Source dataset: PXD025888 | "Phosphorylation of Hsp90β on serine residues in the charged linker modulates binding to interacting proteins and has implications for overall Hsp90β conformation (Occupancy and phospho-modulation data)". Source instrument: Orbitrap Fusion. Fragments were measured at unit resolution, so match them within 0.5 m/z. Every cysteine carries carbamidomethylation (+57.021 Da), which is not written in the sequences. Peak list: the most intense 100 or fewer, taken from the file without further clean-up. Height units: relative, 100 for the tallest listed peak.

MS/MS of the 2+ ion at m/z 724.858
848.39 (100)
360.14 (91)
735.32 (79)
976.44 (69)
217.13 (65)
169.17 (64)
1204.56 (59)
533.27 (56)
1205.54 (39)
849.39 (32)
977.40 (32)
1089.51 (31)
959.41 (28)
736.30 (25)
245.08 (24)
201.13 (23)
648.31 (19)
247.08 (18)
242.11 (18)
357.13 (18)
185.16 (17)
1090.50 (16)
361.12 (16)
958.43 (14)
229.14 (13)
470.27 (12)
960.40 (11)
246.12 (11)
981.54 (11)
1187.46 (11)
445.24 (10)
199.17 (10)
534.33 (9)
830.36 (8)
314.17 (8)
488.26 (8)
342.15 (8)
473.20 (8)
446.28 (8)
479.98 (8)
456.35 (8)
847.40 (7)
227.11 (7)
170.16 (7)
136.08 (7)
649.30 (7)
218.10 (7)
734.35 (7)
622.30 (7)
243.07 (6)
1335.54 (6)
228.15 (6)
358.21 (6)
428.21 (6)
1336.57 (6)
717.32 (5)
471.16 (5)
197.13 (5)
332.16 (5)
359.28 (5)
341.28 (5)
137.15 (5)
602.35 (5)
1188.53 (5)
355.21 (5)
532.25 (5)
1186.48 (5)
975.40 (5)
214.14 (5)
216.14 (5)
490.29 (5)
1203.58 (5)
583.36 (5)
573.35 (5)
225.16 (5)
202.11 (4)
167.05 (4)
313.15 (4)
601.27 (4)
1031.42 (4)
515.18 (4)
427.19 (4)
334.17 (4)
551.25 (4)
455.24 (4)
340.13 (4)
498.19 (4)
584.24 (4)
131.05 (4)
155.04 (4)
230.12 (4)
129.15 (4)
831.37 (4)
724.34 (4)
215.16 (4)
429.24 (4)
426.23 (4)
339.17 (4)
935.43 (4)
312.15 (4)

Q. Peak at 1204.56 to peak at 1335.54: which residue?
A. Delta = 130.98; match: methionine (M) (residue mass 131.04).

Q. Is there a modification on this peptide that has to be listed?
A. Yes. The peptide carries the following: a heavy SILAC label on R12.

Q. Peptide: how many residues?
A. Number of residues: 12.

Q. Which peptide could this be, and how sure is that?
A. LMDLQLSDSNFR[+10.0083] (very high)

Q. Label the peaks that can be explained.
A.
m/z 167.05: y1-H2O
m/z 185.16: y1
m/z 217.13: a2
m/z 227.11: b2-H2O
m/z 245.08: b2
m/z 314.17: y2-H2O
m/z 342.15: b3-H2O
m/z 360.14: b3
m/z 361.12: b3 M+1
m/z 428.21: y3-H2O
m/z 445.24: a4
m/z 455.24: b4-H2O
m/z 473.20: b4
m/z 515.18: y4-H2O
m/z 533.27: y4
m/z 534.33: y4 M+1
m/z 573.35: a5
m/z 583.36: b5-H2O
m/z 601.27: b5
m/z 648.31: y5
m/z 649.30: y5 M+1
m/z 717.32: y6-H2O
m/z 735.32: y6
m/z 736.30: y6 M+1
m/z 830.36: y7-H2O
m/z 848.39: y7
m/z 849.39: y7 M+1
m/z 958.43: y8-H2O
m/z 959.41: y8-NH3
m/z 960.40: y8-NH3 M+1
m/z 976.44: y8
m/z 977.40: y8 M+1
m/z 1089.51: y9
m/z 1090.50: y9 M+1
m/z 1186.48: y10-H2O
m/z 1187.46: y10-NH3
m/z 1188.53: y10-NH3 M+1
m/z 1204.56: y10
m/z 1205.54: y10 M+1
m/z 1335.54: y11
m/z 1336.57: y11 M+1

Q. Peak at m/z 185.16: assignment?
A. It is y1 at m/z 185.16: the last residue (R), charge 1+.

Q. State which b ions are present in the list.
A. b2, b3, b4 and b5.

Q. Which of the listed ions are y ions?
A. y1, y4, y5, y6, y7, y8, y9, y10 and y11.

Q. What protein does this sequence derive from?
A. THO complex subunit 1 (THOC1, Q96FV9), residues 307 to 318.